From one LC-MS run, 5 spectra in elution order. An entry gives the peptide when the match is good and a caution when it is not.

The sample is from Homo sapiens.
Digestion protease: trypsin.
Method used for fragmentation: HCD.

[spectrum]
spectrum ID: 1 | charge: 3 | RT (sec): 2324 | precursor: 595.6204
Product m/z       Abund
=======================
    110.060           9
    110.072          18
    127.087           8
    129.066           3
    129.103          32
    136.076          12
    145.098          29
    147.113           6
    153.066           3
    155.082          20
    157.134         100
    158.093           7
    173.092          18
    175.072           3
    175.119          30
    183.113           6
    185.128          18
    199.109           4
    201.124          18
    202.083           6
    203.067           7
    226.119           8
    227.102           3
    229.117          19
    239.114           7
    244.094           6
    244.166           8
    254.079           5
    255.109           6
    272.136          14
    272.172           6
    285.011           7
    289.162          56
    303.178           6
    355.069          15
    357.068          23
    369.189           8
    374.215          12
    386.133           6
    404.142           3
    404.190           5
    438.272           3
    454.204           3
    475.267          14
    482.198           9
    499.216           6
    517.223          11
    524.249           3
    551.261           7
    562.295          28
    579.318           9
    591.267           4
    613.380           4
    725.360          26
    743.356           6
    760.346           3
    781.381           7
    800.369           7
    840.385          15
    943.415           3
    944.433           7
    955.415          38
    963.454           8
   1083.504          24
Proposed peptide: AIDSSNLKDDYSTAQR via the M+1 peak (prob. 90%)
Mods: none; Monoisotopic mass: 1782.8384 Da; Protein match: PCI domain-containing protein 2 (PCID2, Q5JVF3); Measured neutral mass: 1783.839 Da (M+1 peak); Residues whose order the peaks leave open: A1-I2, D3-L7
Peak identities:
mz,ion
175.119,y1
303.178,y2
374.215,y3
475.267,y4
562.295,y5
725.360,y6
840.385,y7
955.415,y8
1083.504,y9
800.369,y14++
185.128,b2
158.093,y1-NH3
157.134,a2
145.098,int TA-CO
155.082,int TA-H2O
173.092,int TA
175.072,int SS
201.124,int ID-CO
202.083,int SN
203.067,int DS
229.117,int ID
404.142,int DSSN
136.076,imm Y

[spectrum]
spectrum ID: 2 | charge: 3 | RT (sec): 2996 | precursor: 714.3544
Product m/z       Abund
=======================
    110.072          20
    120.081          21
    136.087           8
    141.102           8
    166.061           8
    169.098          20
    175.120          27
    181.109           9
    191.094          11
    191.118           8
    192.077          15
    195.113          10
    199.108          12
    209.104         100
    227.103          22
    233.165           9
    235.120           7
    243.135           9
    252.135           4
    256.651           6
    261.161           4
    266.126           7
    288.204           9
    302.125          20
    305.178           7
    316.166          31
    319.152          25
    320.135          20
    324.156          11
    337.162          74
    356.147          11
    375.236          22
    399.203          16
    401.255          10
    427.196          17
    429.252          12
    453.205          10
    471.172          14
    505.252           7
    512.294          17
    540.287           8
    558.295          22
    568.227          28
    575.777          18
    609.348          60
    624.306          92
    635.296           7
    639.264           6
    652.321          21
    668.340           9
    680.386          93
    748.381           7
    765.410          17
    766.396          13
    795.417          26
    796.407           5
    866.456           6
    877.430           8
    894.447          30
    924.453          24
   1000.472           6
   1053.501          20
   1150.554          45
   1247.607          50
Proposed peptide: AHQPAFLQ(+0.98)PPEEDAPHSLR (prob. 99%)
Mods: deamidation on Q8; Monoisotopic mass: 2140.0338 Da; Protein match: Interleukin-1 receptor-associated kinase-like 2 (IRAK2, O43187); Measured neutral mass: 2140.041 Da; Residues whose order the peaks leave open: A1-H2, P4-A5
Peak identities:
mz,ion
175.120,y1
288.204,y2
375.236,y3
512.294,y4
256.651,y4++
609.348,y5
305.178,y5++
680.386,y6
795.417,y7
924.453,y8
1053.501,y9
1150.554,y10
575.777,y10++
1247.607,y11
624.306,y11++
209.104,b2
337.162,b3
505.252,b5
652.321,b6
765.410,b7
894.447,b8
191.094,b2-H2O
319.152,b3-H2O
320.135,b3-NH3
635.296,b6-NH3
748.381,b7-NH3
877.430,b8-NH3
181.109,a2
866.456,a8
141.102,int PA-CO
169.098,int PA
195.113,int PP
199.108,int Q(+0.98)P-CO
227.103,int Q(+0.98)P
233.165,int FL-CO
235.120,int PH
243.135,int LQ(+0.98)
261.161,int FL
266.126,int HQ
316.166,int PAF
324.156,int Q(+0.98)PP
356.147,int PEE
429.252,int PAFL
471.172,int PEED
558.295,int PAFLQ(+0.98)
568.227,int PPEED
639.264,int PPEEDA
110.072,imm H
120.081,imm F

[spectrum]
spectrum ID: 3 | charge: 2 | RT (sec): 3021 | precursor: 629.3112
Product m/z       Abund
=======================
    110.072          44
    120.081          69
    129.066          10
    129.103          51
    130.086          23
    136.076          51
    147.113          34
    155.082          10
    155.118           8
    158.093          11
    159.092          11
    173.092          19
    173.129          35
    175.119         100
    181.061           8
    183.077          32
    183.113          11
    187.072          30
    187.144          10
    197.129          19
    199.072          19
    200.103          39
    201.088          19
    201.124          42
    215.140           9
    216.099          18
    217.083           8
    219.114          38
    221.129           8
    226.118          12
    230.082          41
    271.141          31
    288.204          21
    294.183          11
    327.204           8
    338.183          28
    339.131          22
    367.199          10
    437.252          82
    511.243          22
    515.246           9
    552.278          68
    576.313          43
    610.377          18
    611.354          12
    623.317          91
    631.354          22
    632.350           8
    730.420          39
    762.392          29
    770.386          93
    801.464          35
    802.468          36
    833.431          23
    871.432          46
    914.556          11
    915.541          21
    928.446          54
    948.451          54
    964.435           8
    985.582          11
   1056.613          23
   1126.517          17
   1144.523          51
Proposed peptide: ISQ(+0.98)GTFADVYR (prob. 99%)
Mods: deamidation on Q3; Monoisotopic mass: 1256.6037 Da; Protein match: Interleukin-1 receptor-associated kinase-like 2 (IRAK2, O43187); Measured neutral mass: 1256.608 Da; Residues whose order the peaks leave open: none
Peak identities:
mz,ion
175.119,y1
338.183,y2
437.252,y3
552.278,y4
623.317,y5
770.386,y6
871.432,y7
928.446,y8
1144.523,y10
201.124,b2
158.093,y1-NH3
1126.517,y10-H2O
183.113,b2-H2O
173.129,a2
187.072,int Q(+0.98)G
199.072,int SQ(+0.98)-H2O
217.083,int SQ(+0.98)
219.114,int FA
120.081,imm F
136.076,imm Y

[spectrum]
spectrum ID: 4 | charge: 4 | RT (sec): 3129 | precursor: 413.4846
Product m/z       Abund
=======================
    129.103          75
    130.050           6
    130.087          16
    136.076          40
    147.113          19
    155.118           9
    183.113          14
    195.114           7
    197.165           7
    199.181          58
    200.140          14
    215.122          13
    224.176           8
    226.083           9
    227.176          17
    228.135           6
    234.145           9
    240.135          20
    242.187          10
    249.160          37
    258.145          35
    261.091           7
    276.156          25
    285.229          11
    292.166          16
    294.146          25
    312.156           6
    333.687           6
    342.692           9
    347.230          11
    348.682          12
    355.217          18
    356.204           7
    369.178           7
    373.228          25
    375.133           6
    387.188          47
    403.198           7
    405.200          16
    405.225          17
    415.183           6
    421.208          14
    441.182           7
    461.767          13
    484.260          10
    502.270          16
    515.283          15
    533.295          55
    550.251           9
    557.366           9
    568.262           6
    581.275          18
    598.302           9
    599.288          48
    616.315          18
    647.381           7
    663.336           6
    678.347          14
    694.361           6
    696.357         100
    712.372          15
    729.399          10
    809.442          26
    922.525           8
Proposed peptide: KLMENILLYKEEK (prob. 99%)
Mods: none; Monoisotopic mass: 1649.9062 Da; Protein match: Interleukin-1 receptor-associated kinase-like 2 (IRAK2, O43187); Measured neutral mass: 1649.909 Da; Residues whose order the peaks leave open: K1-L2
Peak identities:
mz,ion
147.113,y1
276.156,y2
405.200,y3
533.295,y4
696.357,y5
348.682,y5++
809.442,y6
405.225,y6++
922.525,y7
461.767,y7++
242.187,b2
373.228,b3
502.270,b4
616.315,b5
729.399,b6
129.103,y1-H2O
130.087,y1-NH3
258.145,y2-H2O
387.188,y3-H2O
515.283,y4-H2O
678.347,y5-H2O
224.176,b2-H2O
355.217,b3-H2O
356.204,b3-NH3
484.260,b4-H2O
598.302,b5-H2O
599.288,b5-NH3
712.372,b6-NH3
199.181,int IL-CO
200.140,int NI-CO
227.176,int IL
228.135,int NI
261.091,int ME
292.166,int YK
375.133,int MEN
403.198,int YKE-H2O
421.208,int YKE
550.251,int YKEE
136.076,imm Y

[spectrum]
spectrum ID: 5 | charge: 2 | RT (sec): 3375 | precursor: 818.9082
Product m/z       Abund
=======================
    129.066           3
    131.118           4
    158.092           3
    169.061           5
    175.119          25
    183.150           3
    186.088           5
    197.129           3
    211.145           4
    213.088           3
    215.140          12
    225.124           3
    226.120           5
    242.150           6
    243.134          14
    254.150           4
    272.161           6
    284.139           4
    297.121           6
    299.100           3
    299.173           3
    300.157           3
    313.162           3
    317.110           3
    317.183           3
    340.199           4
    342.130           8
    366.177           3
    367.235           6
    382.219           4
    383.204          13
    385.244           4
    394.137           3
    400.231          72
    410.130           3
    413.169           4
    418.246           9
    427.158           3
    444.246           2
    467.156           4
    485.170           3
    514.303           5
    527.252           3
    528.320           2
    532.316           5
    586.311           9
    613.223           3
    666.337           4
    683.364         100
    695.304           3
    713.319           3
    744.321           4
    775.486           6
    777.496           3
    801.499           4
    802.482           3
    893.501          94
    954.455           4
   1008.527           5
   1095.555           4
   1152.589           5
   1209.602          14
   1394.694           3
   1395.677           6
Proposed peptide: LQ(+0.98)GQGGSDPLPWPQR (prob. 50%) or LQGQ(+0.98)GGSDPLPWPQR (prob. 45%)
The doubt is over which residue is modified.
Protein match: Interleukin-1 receptor-associated kinase-like 2 (IRAK2, O43187); Measured neutral mass: 1635.802 Da
Peak identities for the first candidate:
mz,ion
175.119,y1
400.231,y3
586.311,y4
683.364,y5
893.501,y7
1008.527,y8
1095.555,y9
1152.589,y10
1209.602,y11
1394.694,y13
243.134,b2
300.157,b3
744.321,b8
954.455,b10
158.092,y1-NH3
382.219,y3-H2O
383.204,y3-NH3
666.337,y5-NH3
225.124,b2-H2O
215.140,a2
272.161,a3
183.150,int PL-CO
186.088,int GQ
211.145,int PL
213.088,int DP
226.120,int PQ
284.139,int PW
317.110,int GGSD